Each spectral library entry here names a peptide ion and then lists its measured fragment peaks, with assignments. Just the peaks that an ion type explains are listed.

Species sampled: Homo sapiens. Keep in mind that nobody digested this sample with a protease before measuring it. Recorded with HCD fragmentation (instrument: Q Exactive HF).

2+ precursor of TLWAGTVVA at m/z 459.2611
<pre>
72.082 (100) (imm V)
74.061 (4) (a1)
86.097 (37) (imm L/I)
90.056 (15) (y1)
159.092 (10) (imm W)
171.114 (2) (y2-H2O)
173.129 (3) (internal TV-CO)
183.113 (2) (internal TV-H2O)
187.145 (17) (a2)
189.124 (17) (y2)
201.124 (2) (internal TV)
215.140 (6) (b2)
258.125 (3) (internal WA)
300.172 (1) (internal LW)
315.146 (1) (internal WAG)
329.183 (2) (internal AGTV)
401.219 (3) (b3)
472.258 (2) (b4)
612.316 (7) (b6-H2O)
630.329 (2) (b6)
711.387 (3) (b7-H2O)
</pre>
Conf.: 99%

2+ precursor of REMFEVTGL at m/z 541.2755
<pre>
84.045 (15) (imm E-H2O)
86.097 (100) (imm L/I)
102.056 (16) (imm E)
120.081 (25) (imm F)
131.082 (4) (internal TG-CO)
132.102 (49) (y1)
141.066 (5) (internal TG-H2O)
159.077 (24) (internal TG)
171.113 (7) (y2-H2O)
173.129 (7) (internal VT-CO)
183.114 (10) (internal VT-H2O)
189.124 (54) (y2)
201.124 (9) (internal VT)
229.119 (4) (internal EV)
277.119 (4) (internal FE)
290.172 (15) (y3)
347.156 (4) (b5^2+)
417.192 (5) (b3)
438.209 (5) (b7-H2O^2+)
447.215 (6) (b7^2+)
564.261 (11) (b4)
665.310 (6) (a5)
693.305 (63) (b5)
764.380 (14) (a6)
792.373 (21) (b6)
865.426 (9) (a7)
875.408 (5) (b7-H2O)
893.420 (11) (b7)
950.443 (10) (b8)
</pre>
Conf.: 99%

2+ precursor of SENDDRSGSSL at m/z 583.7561
<pre>
84.045 (23) (imm E-H2O)
86.097 (38) (imm L/I)
87.056 (20) (imm N)
88.040 (5) (imm D)
102.056 (16) (imm E)
112.088 (7) (imm R-NH3)
132.102 (30) (y1)
189.088 (100) (a2)
201.124 (10) (y2-H2O)
217.083 (56) (b2)
219.135 (37) (y2)
606.320 (6) (y6)
721.351 (27) (y7)
836.378 (25) (y8)
861.336 (6) (b8)
932.408 (6) (y9-H2O)
933.389 (9) (y9-NH3)
948.371 (11) (b9)
950.421 (57) (y9)
1035.404 (5) (b10)
</pre>
Conf.: 90%